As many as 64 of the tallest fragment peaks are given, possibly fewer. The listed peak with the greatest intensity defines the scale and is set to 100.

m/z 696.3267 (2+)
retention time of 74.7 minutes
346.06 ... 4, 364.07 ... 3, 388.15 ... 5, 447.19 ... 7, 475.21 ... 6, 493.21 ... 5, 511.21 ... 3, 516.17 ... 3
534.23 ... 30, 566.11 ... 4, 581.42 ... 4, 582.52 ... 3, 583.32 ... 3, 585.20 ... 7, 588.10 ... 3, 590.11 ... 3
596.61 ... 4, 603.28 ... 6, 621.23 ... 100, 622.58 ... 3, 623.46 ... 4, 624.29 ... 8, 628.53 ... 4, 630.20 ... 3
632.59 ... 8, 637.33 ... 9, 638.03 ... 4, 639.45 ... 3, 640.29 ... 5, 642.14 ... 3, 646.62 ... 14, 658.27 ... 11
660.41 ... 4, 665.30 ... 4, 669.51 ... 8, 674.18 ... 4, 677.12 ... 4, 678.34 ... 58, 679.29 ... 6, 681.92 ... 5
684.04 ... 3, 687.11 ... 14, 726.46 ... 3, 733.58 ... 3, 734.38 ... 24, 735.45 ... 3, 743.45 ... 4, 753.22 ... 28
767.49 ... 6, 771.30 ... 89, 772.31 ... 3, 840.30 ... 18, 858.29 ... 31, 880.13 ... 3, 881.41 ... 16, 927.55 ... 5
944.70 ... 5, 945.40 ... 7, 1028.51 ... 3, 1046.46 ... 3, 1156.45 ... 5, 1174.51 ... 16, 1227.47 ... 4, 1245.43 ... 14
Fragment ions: y4 at 447.19 | y5 +S at 534.23 | y6 +S at 621.23 | y7 +L at 734.38 | y8 +F at 881.41 | b3 +FES at 364.07 | b4 +F at 511.21 | b5 +F at 658.27 | b6 +L at 771.30 | b7 +S at 858.29 | b8 +S at 945.40 | b9 +T at 1046.46 | b10 +Q at 1174.51 | b11 +A at 1245.43 | y5-H2O at 516.17 | y6-H2O at 603.28 | b4-H2O at 493.21 | b5-H2O at 640.29 | b6-H2O at 753.22 | b7-H2O at 840.30 | b10-H2O at 1156.45 | a5 at 630.20 | parent-H2O(2+) at 687.11 | y7 iso1 at 735.45 | b6 iso1 at 772.31
Possible sequences:
- FESFFLSSTQAQ	99%
Modifications: none | Molecular formula: C64H90N14O21 | Theoretical neutral mass: 1390.6405 Da | Error: -1.2 ppm | Matched intensity: 65% | Bond coverage: 9 of 11 | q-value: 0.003 | Measured neutral mass: 1390.639 Da | Peptide ends: one end was not made by the enzyme | Residues whose order the peaks leave open: F1-S3

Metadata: Digest: trypsin. Peptides were fragmented with CID and the spectra were recorded on LTQ Orbitrap Velos. Expect fragment mass errors of up to 0.5 m/z.